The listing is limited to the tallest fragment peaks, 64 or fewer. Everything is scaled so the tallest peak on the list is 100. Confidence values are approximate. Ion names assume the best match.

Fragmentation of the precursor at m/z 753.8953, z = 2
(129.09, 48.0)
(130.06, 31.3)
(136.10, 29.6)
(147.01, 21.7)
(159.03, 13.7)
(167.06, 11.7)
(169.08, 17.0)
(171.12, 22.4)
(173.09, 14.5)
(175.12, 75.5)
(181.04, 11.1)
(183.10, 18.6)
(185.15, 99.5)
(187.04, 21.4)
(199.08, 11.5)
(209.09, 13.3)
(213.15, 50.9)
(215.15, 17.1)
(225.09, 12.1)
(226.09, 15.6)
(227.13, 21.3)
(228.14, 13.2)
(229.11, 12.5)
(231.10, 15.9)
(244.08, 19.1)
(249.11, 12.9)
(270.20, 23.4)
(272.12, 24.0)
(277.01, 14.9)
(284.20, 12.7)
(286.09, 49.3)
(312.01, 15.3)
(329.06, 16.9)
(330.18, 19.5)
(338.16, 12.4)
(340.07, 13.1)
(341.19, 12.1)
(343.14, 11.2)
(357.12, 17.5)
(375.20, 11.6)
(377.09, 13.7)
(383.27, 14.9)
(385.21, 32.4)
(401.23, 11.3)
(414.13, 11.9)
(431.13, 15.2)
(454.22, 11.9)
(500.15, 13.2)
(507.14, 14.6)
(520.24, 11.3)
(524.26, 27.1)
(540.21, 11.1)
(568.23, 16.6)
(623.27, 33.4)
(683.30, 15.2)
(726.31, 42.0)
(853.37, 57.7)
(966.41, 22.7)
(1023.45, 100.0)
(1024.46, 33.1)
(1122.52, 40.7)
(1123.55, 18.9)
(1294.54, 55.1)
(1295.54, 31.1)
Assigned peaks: y1+ at 175.12; a2+ at 185.15; b2+ at 213.15; b3+ at 270.20; y2-H2O+ at 272.12; a4+ at 357.12; y3+ at 377.09; b4+ at 385.21; y4-NH3+ at 507.14; y4+ at 524.26; y5+ at 623.27; y7+ at 853.37; y8+ at 966.41; y9+ at 1023.45; y9+ iso1 at 1024.46; y10+ at 1122.52; y10+ iso1 at 1123.55; y12+ at 1294.54; y12+ iso1 at 1295.54
Candidate peptides: {"VLGDVGITEVFSDR": "confident"}
Mass error: +2.3 ppm; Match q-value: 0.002; Protein: Alpha-1-antiproteinase (SERPINA1, P34955); Residues: 324-337; Taxon: Bos taurus; Observed mass: 1505.776 Da; Stretches of unproven order: V1-L2, T8-E9, S12-D13

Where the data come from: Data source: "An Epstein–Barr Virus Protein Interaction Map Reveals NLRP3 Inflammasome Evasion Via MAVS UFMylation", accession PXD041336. The specimen is from Homo sapiens. Experimental condition: strain: P3HR-1 ZHT/RHT (Burkitt lymphoma B cell line, type II EBV); material: cells; genotype: doxycycline-inducible HA-tagged EBV ORF; treatment: lytic induction (4-hydroxytamoxifen 400 nM and sodium butyrate 500 µM) plus doxycycline 5 µg/ml bait induction; time: 24 h lytic induction, 15 h doxycycline; medium: RPMI-1640 with 10% FBS; extract: anti-HA affinity purification, HA peptide elution. Protease used: trypsin. For these measurements the instrument was Orbitrap Fusion Lumos and fragmentation was done by HCD. Fragment m/z values are accurate only to about 0.5.